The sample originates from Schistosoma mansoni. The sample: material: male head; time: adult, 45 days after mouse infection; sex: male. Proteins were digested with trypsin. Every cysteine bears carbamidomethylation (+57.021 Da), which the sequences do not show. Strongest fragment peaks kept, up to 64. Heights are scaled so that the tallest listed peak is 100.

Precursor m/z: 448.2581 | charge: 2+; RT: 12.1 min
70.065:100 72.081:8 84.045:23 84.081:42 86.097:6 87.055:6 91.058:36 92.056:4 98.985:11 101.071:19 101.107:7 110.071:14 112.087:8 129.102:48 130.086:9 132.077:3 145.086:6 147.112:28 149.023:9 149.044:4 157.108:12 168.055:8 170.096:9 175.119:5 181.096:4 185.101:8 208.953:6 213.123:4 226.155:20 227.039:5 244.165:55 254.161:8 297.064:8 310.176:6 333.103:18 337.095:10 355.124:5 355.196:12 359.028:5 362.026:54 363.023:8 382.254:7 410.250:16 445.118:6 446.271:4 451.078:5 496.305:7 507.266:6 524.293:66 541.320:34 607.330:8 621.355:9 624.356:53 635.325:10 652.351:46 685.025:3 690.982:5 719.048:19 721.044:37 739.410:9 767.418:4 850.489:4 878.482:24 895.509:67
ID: RPGVNQPK - almost certain, 99%
Modifications: none
Calculated monoisotopic mass: 894.5035 Da
Precursor error: -2.1 ppm
Bond coverage: 6 of 7
Precursor neutral mass: 894.502 Da
Stretches of unproven order: G3-V4
Ion assignments:
70.065 100 P immonium
72.081 8 V immonium
84.045 23 Q-NH3 immonium
84.081 42 K-NH3 immonium
86.097 6 unassigned
87.055 6 N immonium
91.058 36 unassigned
92.056 4 unassigned
98.985 11 unassigned
101.071 19 Q immonium
101.107 7 K immonium
110.071 14 unassigned
112.087 8 R-NH3 immonium
129.102 48 y_1-H2O
130.086 9 y_1-NH3
132.077 3 unassigned
145.086 6 unassigned
147.112 28 y_1
149.023 9 unassigned
149.044 4 unassigned
157.108 12 unassigned
168.055 8 unassigned
170.096 9 unassigned
175.119 5 unassigned
181.096 4 unassigned
185.101 8 unassigned
208.953 6 unassigned
213.123 4 unassigned
226.155 20 y_2-H2O
227.039 5 unassigned
244.165 55 y_2
254.161 8 b_2
297.064 8 unassigned
310.176 6 unassigned
333.103 18 unassigned
337.095 10 unassigned
355.124 5 unassigned
355.196 12 y_3-NH3
359.028 5 unassigned
362.026 54 unassigned
363.023 8 unassigned
382.254 7 a_4
410.250 16 b_4
445.118 6 unassigned
446.271 4 unassigned
451.078 5 unassigned
496.305 7 unassigned
507.266 6 b_5-NH3
524.293 66 b_5
541.320 34 unassigned
607.330 8 unassigned
621.355 9 unassigned
624.356 53 a_6
635.325 10 b_6-NH3
652.351 46 b_6
685.025 3 unassigned
690.982 5 unassigned
719.048 19 unassigned
721.044 37 unassigned
739.410 9 y_7
767.418 4 unassigned
850.489 4 unassigned
878.482 24 unassigned
895.509 67 p